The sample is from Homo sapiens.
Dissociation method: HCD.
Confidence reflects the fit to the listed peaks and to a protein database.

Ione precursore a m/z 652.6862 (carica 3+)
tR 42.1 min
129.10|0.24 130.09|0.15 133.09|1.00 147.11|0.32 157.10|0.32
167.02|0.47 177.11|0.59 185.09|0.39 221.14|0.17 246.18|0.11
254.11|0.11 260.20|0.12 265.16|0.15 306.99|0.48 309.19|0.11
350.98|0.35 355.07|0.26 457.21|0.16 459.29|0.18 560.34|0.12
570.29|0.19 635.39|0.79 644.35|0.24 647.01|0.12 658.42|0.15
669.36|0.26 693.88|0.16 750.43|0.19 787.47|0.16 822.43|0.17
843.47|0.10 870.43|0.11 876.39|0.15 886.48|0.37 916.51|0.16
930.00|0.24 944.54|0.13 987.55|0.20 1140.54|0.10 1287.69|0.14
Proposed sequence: PSSGQLVSGGVAEEAKQALK
Confidence: near certain
Modified residues: none | Chemical formula: C83H142N24O30 | Error: +2.2 ppm | Explained intensity: 47% | Species: Homo sapiens | Observed mass: 1955.037 Da | Residues the ladder does not order: S3-Q5, S8-G10, A15-K16, Q17-A18
Peak annotations: 129.10 -> y1-H2O, 130.09 -> y1-NH3, 147.11 -> y1, 157.10 -> a2, 185.09 -> b2, 254.11 -> b3-H2O, 260.20 -> y2, 457.21 -> b5, 459.29 -> y4, 570.29 -> b6, 644.35 -> y13++, 647.01 -> precursor-NH3+++, 658.42 -> y6, 669.36 -> b7, 693.88 -> y14++, 750.43 -> y15++, 787.47 -> y7, 870.43 -> b10, 886.48 -> y18++, 916.51 -> y8, 930.00 -> y19++, 987.55 -> y9, 1287.69 -> y13